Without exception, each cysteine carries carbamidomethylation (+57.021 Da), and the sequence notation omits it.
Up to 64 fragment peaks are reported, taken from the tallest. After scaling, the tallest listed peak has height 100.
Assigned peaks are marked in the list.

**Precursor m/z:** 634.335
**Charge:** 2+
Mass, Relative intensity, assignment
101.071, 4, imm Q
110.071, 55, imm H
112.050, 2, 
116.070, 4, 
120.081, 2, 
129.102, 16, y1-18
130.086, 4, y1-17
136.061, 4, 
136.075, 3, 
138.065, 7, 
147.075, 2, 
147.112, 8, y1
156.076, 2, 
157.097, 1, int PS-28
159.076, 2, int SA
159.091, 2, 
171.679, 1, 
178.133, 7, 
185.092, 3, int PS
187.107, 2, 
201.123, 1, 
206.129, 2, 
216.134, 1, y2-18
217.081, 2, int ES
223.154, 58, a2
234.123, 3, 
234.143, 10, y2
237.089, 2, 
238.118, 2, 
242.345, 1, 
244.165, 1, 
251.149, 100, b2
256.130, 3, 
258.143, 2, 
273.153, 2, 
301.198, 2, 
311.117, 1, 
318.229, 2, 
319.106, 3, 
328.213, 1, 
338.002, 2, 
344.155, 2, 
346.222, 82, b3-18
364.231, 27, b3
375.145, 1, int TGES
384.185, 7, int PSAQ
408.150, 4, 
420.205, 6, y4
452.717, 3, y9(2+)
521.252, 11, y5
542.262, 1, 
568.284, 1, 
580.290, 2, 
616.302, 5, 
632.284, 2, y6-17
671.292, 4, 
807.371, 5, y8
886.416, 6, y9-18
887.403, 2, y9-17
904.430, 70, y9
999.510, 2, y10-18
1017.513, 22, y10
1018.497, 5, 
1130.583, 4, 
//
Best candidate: HLIPSAQTGESK 0.99
Theoretical neutral mass: 1266.6568 Da | Matched intensity: 84% | Backbone bonds with an ion: 7 of 11 | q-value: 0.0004 | Protein: 14-3-3 family protein (DASC09_063320, A0AAV5QVW4) | Location: 108-119 | Measured neutral mass: 1266.655 Da

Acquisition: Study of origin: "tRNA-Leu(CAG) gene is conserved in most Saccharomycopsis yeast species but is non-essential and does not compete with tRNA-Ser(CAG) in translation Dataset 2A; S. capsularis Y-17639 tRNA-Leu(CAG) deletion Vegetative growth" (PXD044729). The sample material stems from Saccharomycopsis capsularis. Experimental condition: strain: NRRL Y-17639; genotype: tRNA-Leu(CAG) deletion; material: cells; medium: YPD agar; time: 3 days vegetative growth. Proteolysis: trypsin. Acquisition instrument: Q Exactive. Processing: isotope clusters collapsed and converted to charge 1; other peaks left as measured.